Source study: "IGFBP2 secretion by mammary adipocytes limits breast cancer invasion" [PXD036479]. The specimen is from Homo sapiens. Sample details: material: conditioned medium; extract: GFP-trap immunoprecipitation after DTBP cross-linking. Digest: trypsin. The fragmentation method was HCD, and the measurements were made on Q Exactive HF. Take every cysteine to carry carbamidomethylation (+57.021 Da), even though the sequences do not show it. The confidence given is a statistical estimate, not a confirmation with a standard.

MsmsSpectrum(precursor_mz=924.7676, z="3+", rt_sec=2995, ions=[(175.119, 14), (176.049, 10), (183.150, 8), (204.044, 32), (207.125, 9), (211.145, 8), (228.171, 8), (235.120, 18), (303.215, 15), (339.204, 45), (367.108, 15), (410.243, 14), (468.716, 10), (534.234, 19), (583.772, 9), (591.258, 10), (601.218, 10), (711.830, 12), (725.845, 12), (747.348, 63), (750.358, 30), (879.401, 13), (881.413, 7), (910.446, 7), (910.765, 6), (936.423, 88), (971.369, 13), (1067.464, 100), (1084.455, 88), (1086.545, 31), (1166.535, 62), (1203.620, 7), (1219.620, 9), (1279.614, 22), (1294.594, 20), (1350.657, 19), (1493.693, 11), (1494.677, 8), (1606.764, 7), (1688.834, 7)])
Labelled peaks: {"175.119": "y1", "176.049": "a1", "183.150": "int(LP-28)", "204.044": "b1", "207.125": "int(PH-28)", "211.145": "int(LP)", "235.120": "int(PH)", "303.215": "y2", "339.204": "int(PLQ)", "367.108": "b2", "410.243": "int(PLQA)", "468.716": "y8^2", "534.234": "y9^2", "583.772": "y10^2", "591.258": "b10^2", "601.218": "b4", "711.830": "b12^2", "747.348": "b13^2", "750.358": "y6", "879.401": "y7", "936.423": "y8", "971.369": "b8", "1067.464": "y9", "1084.455": "b9", "1086.545": "y20^2", "1166.535": "y10", "1279.614": "y11", "1294.594": "b11", "1350.657": "y12", "1493.693": "b13", "1606.764": "b14"}
Rank 1: (+43.01)-CYPHPGSELPLQALVMGEGTCEKR (prob. 90%)
Mass error: -0.7 ppm; Bond coverage: 16 of 23; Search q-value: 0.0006; From protein: Insulin-like growth factor-binding protein 2 (IGFBP2, P18065); Residues: 111-134; Order taken from the database: P3-H4, P5-E8, G19-E22